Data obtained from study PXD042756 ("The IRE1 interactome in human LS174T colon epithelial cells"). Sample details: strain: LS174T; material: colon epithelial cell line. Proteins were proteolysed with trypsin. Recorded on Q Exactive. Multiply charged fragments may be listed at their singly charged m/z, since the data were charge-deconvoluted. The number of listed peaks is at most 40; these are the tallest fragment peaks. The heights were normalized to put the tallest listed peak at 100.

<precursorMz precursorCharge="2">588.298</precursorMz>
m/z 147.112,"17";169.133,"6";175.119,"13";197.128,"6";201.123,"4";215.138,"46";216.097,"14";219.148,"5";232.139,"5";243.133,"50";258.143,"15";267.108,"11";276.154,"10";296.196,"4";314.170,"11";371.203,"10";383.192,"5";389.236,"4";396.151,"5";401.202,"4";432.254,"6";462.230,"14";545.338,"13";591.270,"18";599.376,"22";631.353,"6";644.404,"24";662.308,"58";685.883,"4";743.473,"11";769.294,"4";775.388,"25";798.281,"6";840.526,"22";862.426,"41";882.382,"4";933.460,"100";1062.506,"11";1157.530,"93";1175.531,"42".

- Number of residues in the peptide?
  The peptide is 11 residues long.

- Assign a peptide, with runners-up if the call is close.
  1. LEASLAETEGR (prob. 99%)

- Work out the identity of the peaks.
  y1 at 175.119; y2 at 232.139; y4 at 462.230; y5 at 591.270; y6 at 662.308; y7 at 775.388; y8 at 862.426; y9 at 933.460; y10 at 1062.506; b2 at 243.133; b3 at 314.170; b4 at 401.202; b4-H2O at 383.192; a2 at 215.138; int. SL at 201.123

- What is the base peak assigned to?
  The ion y9 gives the peak at m/z 933.460; it corresponds to the last 9 residues (ASLAETEGR), charge 1+.